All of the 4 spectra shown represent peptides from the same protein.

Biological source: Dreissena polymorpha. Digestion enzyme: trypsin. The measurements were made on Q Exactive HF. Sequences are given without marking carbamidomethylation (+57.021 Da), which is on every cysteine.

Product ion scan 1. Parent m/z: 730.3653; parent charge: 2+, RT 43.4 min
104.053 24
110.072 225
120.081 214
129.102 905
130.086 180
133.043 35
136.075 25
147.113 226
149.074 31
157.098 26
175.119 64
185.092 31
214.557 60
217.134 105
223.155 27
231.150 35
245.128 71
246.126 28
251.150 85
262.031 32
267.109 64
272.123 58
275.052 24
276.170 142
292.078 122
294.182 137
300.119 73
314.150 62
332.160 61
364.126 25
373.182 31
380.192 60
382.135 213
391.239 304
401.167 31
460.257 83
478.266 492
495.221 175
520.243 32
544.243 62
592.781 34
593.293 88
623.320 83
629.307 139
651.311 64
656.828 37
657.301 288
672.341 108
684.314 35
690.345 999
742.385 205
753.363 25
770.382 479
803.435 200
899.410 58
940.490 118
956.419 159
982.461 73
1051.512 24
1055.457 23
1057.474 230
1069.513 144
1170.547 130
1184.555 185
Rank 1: FKDEHIPDSPFK
Confidence: 99%
Labelled peaks: 110.072 Imm-H, 120.081 Imm-F, 129.102 y1-H2O, 130.086 y1-NH3, 147.113 y1, 157.098 internal SP-CO, 185.092 internal SP, 217.134 internal PF-CO, 223.155 internal HI-CO, 245.128 internal PF, 251.150 internal HI, 267.109 internal EH, 276.170 b2, 294.182 y2, 300.119 internal PDS, 314.150 internal SPF-H2O, 332.160 internal SPF, 364.126 internal DEH-H2O, 373.182 b3-H2O, 380.192 internal EHI, 382.135 internal DEH, 391.239 y3, 460.257 y4-H2O, 478.266 y4, 495.221 internal DEHI, 520.243 b4, 544.243 internal PDSPF, 592.781 y10^2, 593.293 y5, 629.307 a5, 656.828 y11^2, 657.301 b5, 672.341 y6-H2O, 690.345 y6, 742.385 a6, 753.363 b6-NH3, 770.382 b6, 803.435 y7, 940.490 y8, 982.461 b8, 1051.512 y9-H2O, 1184.555 y10

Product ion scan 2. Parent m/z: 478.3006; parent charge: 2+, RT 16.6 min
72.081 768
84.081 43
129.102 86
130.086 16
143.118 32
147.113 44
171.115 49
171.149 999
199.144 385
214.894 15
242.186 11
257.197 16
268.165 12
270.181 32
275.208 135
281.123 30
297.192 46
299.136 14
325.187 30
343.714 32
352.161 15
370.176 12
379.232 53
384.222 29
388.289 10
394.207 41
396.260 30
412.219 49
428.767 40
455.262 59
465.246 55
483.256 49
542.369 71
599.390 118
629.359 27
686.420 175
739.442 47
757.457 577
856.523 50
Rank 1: VVASGPGIKK
Confidence: 99%
Labelled peaks: 72.081 Imm-V, 84.081 Imm-K-NH3, 129.102 y1-H2O, 130.086 y1-NH3, 147.113 y1, 171.149 a2, 199.144 b2, 242.186 a3, 257.197 y2-H2O, 268.165 internal PGI, 270.181 b3, 275.208 y2, 299.136 internal SGPG, 325.187 internal GPGI, 343.714 y7^2, 379.232 y8^2, 388.289 y3, 396.260 internal PGIK, 428.767 y9^2, 542.369 y5, 599.390 y6, 686.420 y7, 739.442 y8-H2O, 757.457 y8, 856.523 y9

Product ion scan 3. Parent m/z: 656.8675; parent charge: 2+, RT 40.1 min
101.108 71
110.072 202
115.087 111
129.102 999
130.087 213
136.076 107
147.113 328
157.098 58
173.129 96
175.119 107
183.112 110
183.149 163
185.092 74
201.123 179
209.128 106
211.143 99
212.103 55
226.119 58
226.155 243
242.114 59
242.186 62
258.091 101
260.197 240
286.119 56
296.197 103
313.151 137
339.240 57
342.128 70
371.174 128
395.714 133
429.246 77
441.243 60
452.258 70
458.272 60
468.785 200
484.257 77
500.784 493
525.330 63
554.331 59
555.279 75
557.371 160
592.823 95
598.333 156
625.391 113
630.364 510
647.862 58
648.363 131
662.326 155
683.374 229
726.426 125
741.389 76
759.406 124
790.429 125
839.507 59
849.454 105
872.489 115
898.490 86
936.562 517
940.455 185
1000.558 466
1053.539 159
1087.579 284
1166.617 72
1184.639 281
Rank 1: KPSGAIEPCILK
Confidence: 99%
Labelled peaks: 101.108 a1, 129.102 y1-H2O, 130.087 y1-NH3, 147.113 y1, 157.098 internal PS-CO, 185.092 internal PS, 209.128 b2-NH3, 226.155 b2, 242.114 internal PSG, 242.186 y2-H2O, 258.091 internal PC, 260.197 y2, 313.151 internal PSGA, 371.174 internal PCI, 441.243 b5, 484.257 internal PCIL, 500.784 y9^2, 554.331 b6, 555.279 internal PSGAIE, 592.823 y11^2, 630.364 y5, 647.862 p-H2O^2, 683.374 b7, 741.389 y6-H2O, 759.406 y6, 872.489 y7, 940.455 b9, 1000.558 y9, 1053.539 b10, 1087.579 y10, 1166.617 b11, 1184.639 y11

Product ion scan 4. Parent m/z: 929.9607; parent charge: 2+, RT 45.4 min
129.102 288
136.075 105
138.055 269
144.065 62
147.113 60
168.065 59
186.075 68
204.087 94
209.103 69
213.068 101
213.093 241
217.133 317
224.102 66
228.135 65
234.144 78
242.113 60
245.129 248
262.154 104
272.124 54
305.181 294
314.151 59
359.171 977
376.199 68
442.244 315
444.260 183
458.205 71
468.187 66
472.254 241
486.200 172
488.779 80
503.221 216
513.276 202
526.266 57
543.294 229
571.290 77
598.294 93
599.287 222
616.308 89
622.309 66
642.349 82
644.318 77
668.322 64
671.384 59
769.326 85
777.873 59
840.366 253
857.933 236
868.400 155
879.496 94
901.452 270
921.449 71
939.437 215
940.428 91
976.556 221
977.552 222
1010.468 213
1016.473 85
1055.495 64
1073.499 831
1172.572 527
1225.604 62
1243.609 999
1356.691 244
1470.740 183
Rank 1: GSPFNIAVGDKEMAHASK
Confidence: 99%
Labelled peaks: 129.102 y1-H2O, 147.113 y1, 209.103 internal AH, 217.133 internal PF-CO, 224.102 b3-H2O, 228.135 internal NI, 234.144 y2, 242.113 b3, 245.129 internal PF, 272.124 internal VGD, 305.181 y3, 359.171 internal PFN, 442.244 y4, 472.254 internal PFNI, 486.200 b5-NH3, 503.221 b5, 513.276 y5, 543.294 internal PFNIA, 598.294 b6-H2O, 599.287 b6-NH3, 616.308 b6, 622.309 y12^2, 644.318 y6, 777.873 b15^2, 857.933 y16^2, 901.452 y8, 921.449 p-NH3^2, 1016.473 y9, 1055.495 y10-H2O, 1073.499 y10, 1172.572 y11, 1225.604 y12-H2O, 1243.609 y12, 1356.691 y13, 1470.740 y14

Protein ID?
Filamin-A (DPMN_032751, A0A9D4RKE0).

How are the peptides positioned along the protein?
KPSGAIEPCILK (195-206), GSPFNIAVGDKEMAHASK (240-257), FKDEHIPDSPFK (520-531), VVASGPGIKK (762-771).

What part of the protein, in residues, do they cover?
52 of 916 residues (6%).